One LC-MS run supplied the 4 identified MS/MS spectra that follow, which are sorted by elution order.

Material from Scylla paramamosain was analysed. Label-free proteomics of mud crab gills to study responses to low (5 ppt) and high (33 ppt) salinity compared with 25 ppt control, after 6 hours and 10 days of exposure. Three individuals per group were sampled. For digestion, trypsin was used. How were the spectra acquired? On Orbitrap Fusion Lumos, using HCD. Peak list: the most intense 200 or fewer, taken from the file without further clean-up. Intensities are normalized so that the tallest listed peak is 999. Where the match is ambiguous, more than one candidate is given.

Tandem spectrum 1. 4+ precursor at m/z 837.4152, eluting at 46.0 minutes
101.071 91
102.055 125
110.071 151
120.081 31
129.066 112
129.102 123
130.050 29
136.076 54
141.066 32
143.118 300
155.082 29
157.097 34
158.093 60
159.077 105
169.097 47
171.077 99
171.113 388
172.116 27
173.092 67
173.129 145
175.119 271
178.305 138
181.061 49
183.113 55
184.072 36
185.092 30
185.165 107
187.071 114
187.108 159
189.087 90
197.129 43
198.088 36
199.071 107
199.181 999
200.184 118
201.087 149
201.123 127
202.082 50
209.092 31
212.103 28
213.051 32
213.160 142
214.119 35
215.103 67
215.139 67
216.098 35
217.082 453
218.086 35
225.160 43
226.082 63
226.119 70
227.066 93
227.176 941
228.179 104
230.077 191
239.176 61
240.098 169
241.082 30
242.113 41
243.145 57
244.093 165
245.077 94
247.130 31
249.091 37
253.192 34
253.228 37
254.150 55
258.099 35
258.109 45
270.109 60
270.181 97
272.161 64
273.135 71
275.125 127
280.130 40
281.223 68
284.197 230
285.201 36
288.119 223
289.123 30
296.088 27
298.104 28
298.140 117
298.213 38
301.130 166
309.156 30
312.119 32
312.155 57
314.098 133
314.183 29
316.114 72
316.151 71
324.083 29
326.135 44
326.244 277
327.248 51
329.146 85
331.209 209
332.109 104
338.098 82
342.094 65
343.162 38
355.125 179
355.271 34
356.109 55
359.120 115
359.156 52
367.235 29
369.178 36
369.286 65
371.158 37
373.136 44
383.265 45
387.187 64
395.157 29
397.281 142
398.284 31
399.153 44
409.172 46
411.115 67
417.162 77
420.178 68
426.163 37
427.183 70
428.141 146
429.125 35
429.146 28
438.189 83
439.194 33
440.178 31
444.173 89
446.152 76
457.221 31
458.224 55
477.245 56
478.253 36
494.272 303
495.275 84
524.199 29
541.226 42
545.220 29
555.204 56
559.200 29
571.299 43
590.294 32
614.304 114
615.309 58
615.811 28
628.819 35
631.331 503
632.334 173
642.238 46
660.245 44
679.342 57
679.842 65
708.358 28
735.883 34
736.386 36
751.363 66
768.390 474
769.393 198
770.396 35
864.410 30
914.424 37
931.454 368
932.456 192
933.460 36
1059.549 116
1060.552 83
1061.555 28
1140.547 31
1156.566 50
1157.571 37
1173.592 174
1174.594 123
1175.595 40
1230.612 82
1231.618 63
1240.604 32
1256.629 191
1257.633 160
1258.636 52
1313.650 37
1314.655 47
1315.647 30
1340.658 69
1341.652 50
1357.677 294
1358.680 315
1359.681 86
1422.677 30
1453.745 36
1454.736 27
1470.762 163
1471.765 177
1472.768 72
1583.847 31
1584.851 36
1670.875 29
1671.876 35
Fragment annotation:
175.12  y1 +R
331.21  y3 +GV
494.27  y4 +Y
631.33  y5 +H
768.39  y6 +H
931.45  y7 +Y
1059.55  y8 +K
1173.59  y9 +N
227.18  b2 +LL
326.24  b3 +V
397.28  b4 +A
158.09  y1-NH3
314.18  y3-NH3
477.25  y4-NH3
614.30  y5-NH3
751.36  y6-NH3
914.42  y7-NH3
1156.57  y9-NH3
1256.63  y10-CH4SO
1357.68  y11-CH4SO
1470.76  y12-CH4SO
1583.85  y13-CH4SO
1670.88  y14-CH4SO
199.18  a2
369.29  a4
254.15  int(AVT-H2O)
270.11  int(TDA-H2O)
270.18  int(VAV)
272.16  int(AVT)
284.20  int(LVA)
288.12  int(TDA)
298.10  int(DAE-H2O)
298.14  int(VTD-H2O)
314.10  int(DES-H2O)
316.11  int(DAE)
316.15  int(VTD)
329.15  int(AEQ)
332.11  int(DES)
343.16  int(QDV)
355.13  int(EQD-H2O)
359.12  int(NDE)
373.14  int(EQD)
383.27  int(LVAV)
387.19  int(AVTD)
417.16  int(TDAE)
438.19  int(YHH)
444.17  int(DAEQ)
446.15  int(NDES)
457.22  int(HYGV)
101.07  imm. Q
102.06  imm. E
110.07  imm. H
136.08  imm. Y
200.18  a2+i
228.18  b2+i
285.20  int(LVA)+i
289.12  int(TDA)+i
327.25  b3+i
398.28  b4+i
439.19  int(YHH)+i
478.25  y4-NH3+i
495.28  y4+i
615.31  y5-NH3+i
632.33  y5+i
769.39  y6+i
770.40  y6+2i
932.46  y7+i
933.46  y7+2i
1060.55  y8+i
1061.56  y8+2i
1157.57  y9-NH3+i
1174.59  y9+i
1175.60  y9+2i
1257.63  y10-CH4SO+i
1258.64  y10-CH4SO+2i
1358.68  y11-CH4SO+i
1359.68  y11-CH4SO+2i
1471.77  y12-CH4SO+i
1472.77  y12-CH4SO+2i
1584.85  y13-CH4SO+i
1671.88  y14-CH4SO+i
Leading candidate: LLVAVTDAEQDVNDESIITM[Oxidation]NKYHHYGVR (prob. 90%)
Explained intensity: 58%
Protein's organism: Scylla paramamosain
Precursor neutral mass: 3345.632 Da

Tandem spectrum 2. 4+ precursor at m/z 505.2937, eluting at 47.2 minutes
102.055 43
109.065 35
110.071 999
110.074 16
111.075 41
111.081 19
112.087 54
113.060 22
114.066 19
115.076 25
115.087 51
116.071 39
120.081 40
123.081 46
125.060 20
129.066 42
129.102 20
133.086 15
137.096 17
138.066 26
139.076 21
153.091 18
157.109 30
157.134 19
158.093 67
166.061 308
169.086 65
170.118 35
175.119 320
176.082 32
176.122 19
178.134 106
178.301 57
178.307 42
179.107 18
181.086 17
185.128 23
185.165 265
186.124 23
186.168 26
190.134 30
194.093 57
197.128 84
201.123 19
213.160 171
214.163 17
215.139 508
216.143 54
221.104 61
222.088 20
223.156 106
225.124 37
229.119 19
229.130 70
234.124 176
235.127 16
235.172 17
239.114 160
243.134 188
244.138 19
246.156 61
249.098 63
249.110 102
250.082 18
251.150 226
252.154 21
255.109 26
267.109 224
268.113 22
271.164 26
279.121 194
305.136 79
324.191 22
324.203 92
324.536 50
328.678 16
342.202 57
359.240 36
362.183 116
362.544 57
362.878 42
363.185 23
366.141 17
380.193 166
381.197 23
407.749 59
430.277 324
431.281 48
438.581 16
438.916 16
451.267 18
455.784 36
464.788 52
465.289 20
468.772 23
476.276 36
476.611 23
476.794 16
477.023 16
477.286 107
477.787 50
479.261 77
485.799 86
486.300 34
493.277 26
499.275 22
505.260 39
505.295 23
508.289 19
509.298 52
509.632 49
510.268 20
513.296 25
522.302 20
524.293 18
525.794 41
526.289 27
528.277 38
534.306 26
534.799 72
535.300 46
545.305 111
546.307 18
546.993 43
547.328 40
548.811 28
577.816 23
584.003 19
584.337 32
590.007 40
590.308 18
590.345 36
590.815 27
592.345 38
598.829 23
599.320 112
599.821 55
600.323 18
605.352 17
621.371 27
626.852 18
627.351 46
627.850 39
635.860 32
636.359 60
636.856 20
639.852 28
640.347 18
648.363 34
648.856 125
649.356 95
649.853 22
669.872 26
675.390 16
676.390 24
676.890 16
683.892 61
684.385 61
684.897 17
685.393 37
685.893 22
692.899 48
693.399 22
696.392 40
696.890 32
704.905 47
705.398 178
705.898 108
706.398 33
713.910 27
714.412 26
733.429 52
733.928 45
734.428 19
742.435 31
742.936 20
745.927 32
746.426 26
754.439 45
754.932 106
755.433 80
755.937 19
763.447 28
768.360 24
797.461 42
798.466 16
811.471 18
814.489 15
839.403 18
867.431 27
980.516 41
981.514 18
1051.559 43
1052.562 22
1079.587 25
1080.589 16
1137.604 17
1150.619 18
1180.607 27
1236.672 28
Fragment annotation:
175.12  y1 +R
246.16  y2 +A
359.24  y3 +I
430.28  y4 +A
545.31  y5 +D
814.49  y7 +IR
407.75  y7(2+)
485.80  y8(2+) +R
324.20  y8(3+)
362.54  y9(3+) +D
438.58  y11(3+) +VE
713.91  y12(2+) +L
476.28  y12(3+)
763.45  y13(2+) +V
509.30  y13(3+)
546.99  y14(3+) +I
590.01  y15(3+) +E
477.02  y16(4+) +H
251.15  b2 +IH
380.19  b3 +E
493.28  b4 +I
592.35  b5 +V
157.11  y1-H2O
158.09  y1-NH3
229.13  y2-NH3
528.28  y5-NH3
684.39  y6-NH3
342.20  y6-H2O(2+)
797.46  y7-NH3
476.79  y8-H2O(2+)
477.29  y8-NH3(2+)
534.31  y9-H2O(2+)
534.80  y9-NH3(2+)
598.83  y10-H2O(2+)
599.32  y10-NH3(2+)
648.36  y11-H2O(2+)
648.86  y11-NH3(2+)
704.91  y12-H2O(2+)
705.40  y12-NH3(2+)
754.44  y13-H2O(2+)
754.93  y13-NH3(2+)
811.47  y14-NH3(2+)
362.18  b3-H2O
223.16  a2
505.30  precursor(4+)
157.13  int(AI-CO)
185.13  int(AI)
185.17  int(IV-CO)
201.12  int(VE-CO)
213.16  int(IV)
215.14  int(EI-CO)
225.12  int(EI-H2O)
229.12  int(VE)
239.11  int(HE-CO)
243.13  int(EI)
249.10  int(HE-H2O)
267.11  int(HE)
479.26  int(HEIV)
102.06  imm. E
110.07  imm. H
112.09  imm. R-NH3
111.08  imm. H+i
176.12  y1+i
186.17  int(IV-CO)+i
214.16  int(IV)+i
216.14  int(EI-CO)+i
244.14  int(EI)+i
252.15  b2+i
268.11  int(HE)+i
324.54  y8(3+)+i
362.88  y9(3+)+i
363.19  b3-H2O+i
381.20  b3+i
431.28  y4+i
438.92  y11(3+)+i
476.61  y12(3+)+i
477.79  y8-NH3(2+)+i
486.30  y8(2+)+i
509.63  y13(3+)+i
535.30  y9-NH3(2+)+i
546.31  y5+i
547.33  y14(3+)+i
590.35  y15(3+)+i
599.82  y10-NH3(2+)+i
600.32  y10-NH3(2+)+2i
649.36  y11-NH3(2+)+i
649.85  y11-NH3(2+)+2i
685.39  y6-NH3+i
705.90  y12-NH3(2+)+i
706.40  y12-NH3(2+)+2i
714.41  y12(2+)+i
755.43  y13-NH3(2+)+i
755.94  y13-NH3(2+)+2i
798.47  y7-NH3+i
Leading candidate: IHEIVLVEDRIRDAIAR (prob. 99%)
Explained intensity: 66%
Protein's organism: Scylla paramamosain
Precursor neutral mass: 2017.146 Da

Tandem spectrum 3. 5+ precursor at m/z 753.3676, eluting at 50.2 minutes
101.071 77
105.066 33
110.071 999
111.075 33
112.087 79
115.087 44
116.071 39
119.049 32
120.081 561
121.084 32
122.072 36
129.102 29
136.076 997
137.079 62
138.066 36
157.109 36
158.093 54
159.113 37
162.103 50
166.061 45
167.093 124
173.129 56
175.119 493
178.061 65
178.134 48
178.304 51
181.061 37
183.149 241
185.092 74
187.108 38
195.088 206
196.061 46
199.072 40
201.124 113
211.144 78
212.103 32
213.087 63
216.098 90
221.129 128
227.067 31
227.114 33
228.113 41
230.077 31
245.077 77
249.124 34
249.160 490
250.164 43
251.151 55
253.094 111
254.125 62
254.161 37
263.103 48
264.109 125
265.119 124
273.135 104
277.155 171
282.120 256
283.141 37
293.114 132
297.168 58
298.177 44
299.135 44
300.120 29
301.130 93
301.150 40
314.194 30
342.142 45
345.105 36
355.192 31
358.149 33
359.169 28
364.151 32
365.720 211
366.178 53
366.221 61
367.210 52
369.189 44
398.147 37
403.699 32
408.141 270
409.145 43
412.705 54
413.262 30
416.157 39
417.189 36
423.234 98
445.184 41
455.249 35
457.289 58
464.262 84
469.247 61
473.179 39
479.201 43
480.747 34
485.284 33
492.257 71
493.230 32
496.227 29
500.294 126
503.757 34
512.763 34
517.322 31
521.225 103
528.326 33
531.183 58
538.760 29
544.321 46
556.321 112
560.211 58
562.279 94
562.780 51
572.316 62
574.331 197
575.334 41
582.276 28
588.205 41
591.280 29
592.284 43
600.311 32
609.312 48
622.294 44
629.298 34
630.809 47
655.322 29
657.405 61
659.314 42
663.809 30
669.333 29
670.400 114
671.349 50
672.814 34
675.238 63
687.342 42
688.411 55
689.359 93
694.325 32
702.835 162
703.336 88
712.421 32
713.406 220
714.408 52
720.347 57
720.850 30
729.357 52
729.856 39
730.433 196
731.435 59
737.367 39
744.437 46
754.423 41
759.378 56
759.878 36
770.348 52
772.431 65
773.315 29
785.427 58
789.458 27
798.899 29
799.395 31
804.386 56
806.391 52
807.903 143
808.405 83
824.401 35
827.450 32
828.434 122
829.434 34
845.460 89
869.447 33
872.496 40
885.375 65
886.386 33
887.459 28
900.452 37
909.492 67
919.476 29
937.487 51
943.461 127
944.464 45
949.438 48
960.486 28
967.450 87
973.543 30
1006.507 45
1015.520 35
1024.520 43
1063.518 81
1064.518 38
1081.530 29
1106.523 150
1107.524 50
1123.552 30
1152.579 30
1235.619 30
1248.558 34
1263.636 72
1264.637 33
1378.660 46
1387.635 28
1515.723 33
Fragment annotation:
175.12  y1 +R
517.32  y4 +SVR
730.43  y7 +GGV
365.72  y7(2+)
845.46  y8 +D
423.23  y8(2+)
960.49  y9 +D
480.75  y9(2+)
1123.55  y10 +Y
562.28  y10(2+)
630.81  y11(2+) +H
659.31  y12(2+) +G
702.84  y13(2+) +S
759.38  y14(2+) +L
807.90  y15(2+) +P
1081.53  y29(3+)
277.16  b2 +IY
521.23  b4 +ED
729.36  b12(2+)
157.11  y1-H2O
158.09  y1-NH3
314.19  y2-NH3
413.26  y3-NH3
500.29  y4-NH3
712.42  y7-H2O
713.41  y7-NH3
827.45  y8-H2O
828.43  y8-NH3
943.46  y9-NH3
1106.52  y10-NH3
622.29  y11-NH3(2+)
1387.64  y13-NH3
694.33  y13-NH3(2+)
798.90  y15-H2O(2+)
799.40  y15-NH3(2+)
720.35  b12-H2O(2+)
249.16  a2
493.23  a4
159.11  int(VS-CO)
167.09  int(GH-CO)
173.13  int(SL-CO)
183.15  int(PL-CO)
185.09  int(DP-CO)
187.11  int(VS)
195.09  int(GH)
201.12  int(SL)
211.14  int(PL)
213.09  int(DP)
216.10  int(QS)
221.13  int(TF-CO)
227.07  int(ED-H2O)
230.08  int(DGG)
245.08  int(ED)
249.12  int(TF)
251.15  int(IH)
253.09  int(HD)
263.10  int(FD)
264.11  int(SGH-H2O)
265.12  int(YE-CO)
273.14  int(HY-CO)
282.12  int(SGH)
293.11  int(YE)
298.18  int(PLS)
301.13  int(HY)
301.15  int(GGVS)
345.11  int(DDGG)
358.15  int(GHY)
359.17  int(DSR)
364.15  int(TFD)
366.18  int(DIH)
408.14  int(YED)
416.16  int(HYD)
445.18  int(SGHY)
473.18  int(GHYD)
485.28  int(SRLQ)
492.26  int(PLSGH)
496.23  int(HDSR)
531.18  int(HYDD)
655.32  int(PLSGHY)
101.07  imm. Q
110.07  imm. H
112.09  imm. R-NH3
120.08  imm. F
136.08  imm. Y
111.08  imm. H+i
121.08  imm. F+i
137.08  imm. Y+i
250.16  a2+i
366.22  y7(2+)+i
409.15  int(YED)+i
562.78  y10(2+)+i
703.34  y13(2+)+i
714.41  y7-NH3+i
720.85  b12-H2O(2+)+i
729.86  b12(2+)+i
731.44  y7+i
759.88  y14(2+)+i
808.41  y15(2+)+i
829.43  y8-NH3+i
944.46  y9-NH3+i
1107.52  y10-NH3+i
Leading candidate: IYEDIHDSRLQSLSQTFDPLSGHYDDGGVSVRR (prob. 90%)
Explained intensity: 70%
Protein's organism: Scylla paramamosain
Precursor neutral mass: 3761.802 Da

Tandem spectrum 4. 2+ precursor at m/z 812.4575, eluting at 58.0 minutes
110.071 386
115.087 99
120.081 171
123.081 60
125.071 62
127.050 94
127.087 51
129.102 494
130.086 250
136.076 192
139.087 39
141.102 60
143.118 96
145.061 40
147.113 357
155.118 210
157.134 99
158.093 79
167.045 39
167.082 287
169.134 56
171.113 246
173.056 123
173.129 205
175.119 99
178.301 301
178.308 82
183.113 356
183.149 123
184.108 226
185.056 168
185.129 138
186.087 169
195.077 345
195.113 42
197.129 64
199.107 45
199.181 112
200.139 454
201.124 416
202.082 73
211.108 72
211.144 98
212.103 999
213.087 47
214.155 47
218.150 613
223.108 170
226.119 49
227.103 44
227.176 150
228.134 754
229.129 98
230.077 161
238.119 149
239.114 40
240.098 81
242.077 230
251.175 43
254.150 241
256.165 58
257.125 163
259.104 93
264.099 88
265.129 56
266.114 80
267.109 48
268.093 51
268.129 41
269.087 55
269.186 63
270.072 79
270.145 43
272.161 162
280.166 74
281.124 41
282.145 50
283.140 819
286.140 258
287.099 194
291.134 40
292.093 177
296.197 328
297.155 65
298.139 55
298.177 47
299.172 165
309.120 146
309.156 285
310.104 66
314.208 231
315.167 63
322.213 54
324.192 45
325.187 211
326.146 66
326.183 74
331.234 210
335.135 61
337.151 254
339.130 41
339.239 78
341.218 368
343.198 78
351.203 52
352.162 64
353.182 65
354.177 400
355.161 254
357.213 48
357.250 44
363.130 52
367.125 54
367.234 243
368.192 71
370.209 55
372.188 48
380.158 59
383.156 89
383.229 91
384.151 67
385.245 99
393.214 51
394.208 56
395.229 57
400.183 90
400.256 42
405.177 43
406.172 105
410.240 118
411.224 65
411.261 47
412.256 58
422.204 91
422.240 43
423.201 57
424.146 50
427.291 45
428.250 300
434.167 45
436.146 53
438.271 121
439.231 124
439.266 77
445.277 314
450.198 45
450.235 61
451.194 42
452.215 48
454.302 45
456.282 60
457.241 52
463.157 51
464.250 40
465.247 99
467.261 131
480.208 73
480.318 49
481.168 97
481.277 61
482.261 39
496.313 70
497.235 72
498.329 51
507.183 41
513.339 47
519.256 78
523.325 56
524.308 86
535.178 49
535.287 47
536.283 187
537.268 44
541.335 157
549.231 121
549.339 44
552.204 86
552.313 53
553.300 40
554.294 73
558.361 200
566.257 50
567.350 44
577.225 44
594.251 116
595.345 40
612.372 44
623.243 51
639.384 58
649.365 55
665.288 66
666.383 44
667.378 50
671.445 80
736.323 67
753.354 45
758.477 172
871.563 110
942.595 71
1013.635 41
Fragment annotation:
147.11  y1 +K
218.15  y2 +A
331.23  y3 +I
445.28  y4 +N
558.36  y5 +L
671.45  y6 +L
758.48  y7 +S
871.56  y8 +L
942.60  y9 +A
1013.64  y10 +A
171.11  b2 +IG
286.14  b3 +D
400.18  b4 +N
497.24  b5 +P
753.35  b8 +NAA
129.10  y1-H2O
130.09  y1-NH3
200.14  y2-H2O
201.12  y2-NH3
314.21  y3-NH3
428.25  y4-NH3
541.34  y5-NH3
268.13  b3-H2O
383.16  b4-NH3
480.21  b5-NH3
594.25  b6-NH3
665.29  b7-NH3
736.32  b8-NH3
143.12  a2
372.19  a4
254.15  int(ALS-H2O)
256.17  int(AAL)
257.13  int(NAA)
272.16  int(ALS)
283.14  int(PNA)
287.10  int(GDN)
299.17  int(NIA)
326.15  int(NPN)
341.22  int(LLN)
343.20  int(AALS)
354.18  int(PNAA)
370.21  int(NAAL)
384.15  int(GDNP)
385.25  int(ALSL)
412.26  int(LNIA)
427.29  int(LSLL)
454.30  int(LLNI)
467.26  int(PNAAL)
554.29  int(PNAALS)
Leading candidate: IGDNPNAALSLLNIAK (prob. 99%)
Explained intensity: 37%
Precursor neutral mass: 1622.900 Da